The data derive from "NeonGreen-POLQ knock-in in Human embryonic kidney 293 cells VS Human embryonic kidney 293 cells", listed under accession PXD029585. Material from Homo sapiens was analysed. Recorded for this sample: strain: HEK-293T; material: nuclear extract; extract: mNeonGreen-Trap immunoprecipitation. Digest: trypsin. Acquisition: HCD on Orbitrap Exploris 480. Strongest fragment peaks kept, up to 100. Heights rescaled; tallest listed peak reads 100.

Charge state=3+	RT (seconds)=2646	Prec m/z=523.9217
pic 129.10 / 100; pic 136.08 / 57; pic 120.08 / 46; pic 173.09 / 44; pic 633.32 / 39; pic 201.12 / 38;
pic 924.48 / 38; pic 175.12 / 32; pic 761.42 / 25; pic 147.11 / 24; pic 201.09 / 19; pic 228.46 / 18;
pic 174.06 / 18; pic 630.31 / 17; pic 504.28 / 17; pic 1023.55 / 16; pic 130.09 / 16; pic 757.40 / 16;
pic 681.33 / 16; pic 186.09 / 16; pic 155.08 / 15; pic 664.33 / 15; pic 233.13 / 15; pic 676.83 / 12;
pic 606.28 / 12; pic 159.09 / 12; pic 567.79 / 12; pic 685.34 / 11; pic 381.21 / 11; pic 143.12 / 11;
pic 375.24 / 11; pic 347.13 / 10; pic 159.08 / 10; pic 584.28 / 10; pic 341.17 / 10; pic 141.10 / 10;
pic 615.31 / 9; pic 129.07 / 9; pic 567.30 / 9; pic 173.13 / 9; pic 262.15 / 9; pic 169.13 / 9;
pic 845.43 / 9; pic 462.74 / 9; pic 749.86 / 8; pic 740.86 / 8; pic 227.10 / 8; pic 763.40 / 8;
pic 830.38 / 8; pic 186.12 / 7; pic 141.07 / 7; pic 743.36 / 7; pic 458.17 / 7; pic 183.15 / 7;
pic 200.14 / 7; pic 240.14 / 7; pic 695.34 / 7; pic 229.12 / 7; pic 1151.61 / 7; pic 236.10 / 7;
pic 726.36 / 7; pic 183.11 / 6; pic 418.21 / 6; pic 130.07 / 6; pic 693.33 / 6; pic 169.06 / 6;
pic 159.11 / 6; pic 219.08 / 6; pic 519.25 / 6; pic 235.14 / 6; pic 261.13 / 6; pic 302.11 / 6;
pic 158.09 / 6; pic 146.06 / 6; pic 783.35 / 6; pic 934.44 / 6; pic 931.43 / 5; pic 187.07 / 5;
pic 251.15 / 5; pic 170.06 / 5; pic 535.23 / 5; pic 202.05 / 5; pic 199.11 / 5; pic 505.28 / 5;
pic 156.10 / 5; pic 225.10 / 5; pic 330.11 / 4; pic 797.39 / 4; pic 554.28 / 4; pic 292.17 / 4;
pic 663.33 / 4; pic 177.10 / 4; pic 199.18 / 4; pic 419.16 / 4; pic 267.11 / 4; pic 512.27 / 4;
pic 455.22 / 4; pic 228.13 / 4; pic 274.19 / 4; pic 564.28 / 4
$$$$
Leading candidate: AEW(+31.99)QVYKEEISR
Reliability: strong
Modifications: dioxidation on W3
Theoretical neutral mass: 1568.7471 Da
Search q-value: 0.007
From protein: Transcription factor A, mitochondrial (TFAM, Q00059)
Residues: 105-116
Residues whose order the peaks leave open: none
Matched peaks: imm Y (136.08); y1-NH3 (158.09); imm W (159.09); a2 (173.09); y1 (175.12); b2 (201.09); y2 (262.15); y3 (375.24); y6++ (381.21); b3 (419.16); y7++ (462.74); y4 (504.28); y8++ (512.27); y9-H2O++ (567.30); y9-NH3++ (567.79); y5-H2O (615.31); y5 (633.32); y10-NH3++ (676.83); y10++ (685.34); y11-H2O++ (740.86); y11++ (749.86); y6 (761.42); y7 (924.48); y8 (1023.55); y9 (1151.61)